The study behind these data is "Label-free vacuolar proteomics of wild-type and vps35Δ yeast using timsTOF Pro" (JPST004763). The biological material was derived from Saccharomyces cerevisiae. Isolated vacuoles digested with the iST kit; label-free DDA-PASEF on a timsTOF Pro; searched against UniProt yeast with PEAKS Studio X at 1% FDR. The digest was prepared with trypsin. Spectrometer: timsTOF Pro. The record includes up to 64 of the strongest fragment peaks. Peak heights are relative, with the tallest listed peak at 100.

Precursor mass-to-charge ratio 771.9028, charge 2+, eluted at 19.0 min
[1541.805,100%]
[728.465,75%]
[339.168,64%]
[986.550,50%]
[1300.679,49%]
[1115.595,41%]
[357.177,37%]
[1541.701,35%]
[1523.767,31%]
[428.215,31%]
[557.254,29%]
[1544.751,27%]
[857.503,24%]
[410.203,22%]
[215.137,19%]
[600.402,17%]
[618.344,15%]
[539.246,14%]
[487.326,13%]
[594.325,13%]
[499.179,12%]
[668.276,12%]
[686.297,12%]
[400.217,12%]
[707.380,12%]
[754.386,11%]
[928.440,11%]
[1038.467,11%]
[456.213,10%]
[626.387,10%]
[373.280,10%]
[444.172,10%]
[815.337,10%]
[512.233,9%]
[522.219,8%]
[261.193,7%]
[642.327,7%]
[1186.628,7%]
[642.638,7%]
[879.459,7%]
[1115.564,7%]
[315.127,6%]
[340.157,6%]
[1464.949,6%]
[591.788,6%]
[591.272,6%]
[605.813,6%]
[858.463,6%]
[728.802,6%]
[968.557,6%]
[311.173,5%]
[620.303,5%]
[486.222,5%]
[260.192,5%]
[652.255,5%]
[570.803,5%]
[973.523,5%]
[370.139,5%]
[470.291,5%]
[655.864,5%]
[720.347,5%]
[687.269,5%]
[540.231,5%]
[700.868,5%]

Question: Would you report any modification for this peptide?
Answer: No reportable modification.

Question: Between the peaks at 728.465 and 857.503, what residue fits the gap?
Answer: The gap is 129.038, which matches glutamate (E), residue mass 129.043.

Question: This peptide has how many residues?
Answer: 14 amino acid residues.

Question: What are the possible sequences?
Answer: ELNAEEEGALNILK [0.99]

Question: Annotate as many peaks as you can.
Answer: 260.19: y(2) | 373.28: y(3) | 487.33: y(4) | 600.40: y(5) | 728.47: y(7) | 857.50: y(8) | 986.55: y(9) | 1115.60: y(10) | 1186.63: y(11) | 1300.68: y(12) | 707.38: y(13)++ | 357.18: b(3) | 428.22: b(4) | 557.25: b(5) | 686.30: b(6) | 815.34: b(7) | 470.29: y(4)-NH3 | 968.56: y(9)-H2O | 642.33: y(12)-NH3++ | 339.17: b(3)-H2O | 410.20: b(4)-H2O | 539.25: b(5)-H2O | 540.23: b(5)-NH3 | 668.28: b(6)-H2O | 1038.47: b(10)-H2O | 215.14: a(2) | 400.22: a(4) | 315.13: internal NAE | 444.17: internal NAEE

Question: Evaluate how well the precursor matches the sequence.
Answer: The computed m/z is 771.9041; the error is therefore -1.7 ppm.